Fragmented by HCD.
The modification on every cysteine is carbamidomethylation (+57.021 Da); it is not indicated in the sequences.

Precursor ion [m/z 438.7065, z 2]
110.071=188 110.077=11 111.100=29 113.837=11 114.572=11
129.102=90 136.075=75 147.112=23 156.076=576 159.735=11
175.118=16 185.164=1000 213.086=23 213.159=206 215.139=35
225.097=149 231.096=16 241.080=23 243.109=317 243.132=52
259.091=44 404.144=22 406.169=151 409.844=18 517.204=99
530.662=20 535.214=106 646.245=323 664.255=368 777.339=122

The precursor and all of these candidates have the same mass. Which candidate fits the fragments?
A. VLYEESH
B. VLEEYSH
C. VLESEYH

The answer is VLEEYSH, option B. Matched b and y fragment ions: 5 for A, 7 for B and 5 for C.

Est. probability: 99%
Ion assignments: y1 156.076 | y2 243.109 | y3 406.169 | y4 535.214 | y5 664.255 | y6 777.339 | b2 213.159 | y2-H2O 225.097 | y4-H2O 517.204 | y5-H2O 646.245 | a2 185.164 | internal LE-CO 215.139 | internal EE-CO 231.096 | internal EE-H2O 241.080 | internal LE 243.132 | internal EE 259.091 | Imm-H 110.071 | Imm-Y 136.075